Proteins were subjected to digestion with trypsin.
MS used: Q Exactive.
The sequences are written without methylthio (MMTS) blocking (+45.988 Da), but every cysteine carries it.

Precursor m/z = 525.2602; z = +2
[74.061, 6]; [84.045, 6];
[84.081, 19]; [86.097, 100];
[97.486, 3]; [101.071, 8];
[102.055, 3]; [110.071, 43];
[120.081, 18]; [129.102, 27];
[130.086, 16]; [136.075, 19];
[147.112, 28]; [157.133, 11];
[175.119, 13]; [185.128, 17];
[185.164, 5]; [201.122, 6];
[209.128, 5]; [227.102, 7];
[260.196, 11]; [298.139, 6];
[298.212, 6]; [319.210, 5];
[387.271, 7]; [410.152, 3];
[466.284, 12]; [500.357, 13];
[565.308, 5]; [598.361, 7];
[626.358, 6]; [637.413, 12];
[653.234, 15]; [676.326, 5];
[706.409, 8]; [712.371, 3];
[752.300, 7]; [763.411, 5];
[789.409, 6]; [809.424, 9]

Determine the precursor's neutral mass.
Taking the proton mass 1.00728 off the m/z and then multiplying by 2 gives 1048.506 Da.

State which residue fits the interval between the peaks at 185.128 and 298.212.
Spacing 113.084 -> leucine or isoleucine (L/I), residue mass 113.084.

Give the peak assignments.
147.112 (y_1), 410.152 (y_4), 653.234 (y_7), 752.300 (y_8), 185.128 (b_2), 298.212 (b_3), 129.102 (y_1-H2O), 130.086 (y_1-NH3), 157.133 (a_2), 84.081 (immonium K-NH3), 86.097 (immonium L/I)

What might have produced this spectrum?
1. IALVGAN[+0.9840]GCGK, 95%

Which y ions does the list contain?
y1, y4, y7 and y8.

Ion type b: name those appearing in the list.
b2 and b3.

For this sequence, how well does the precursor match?
Computed m/z 525.2595, giving +1.2 ppm error.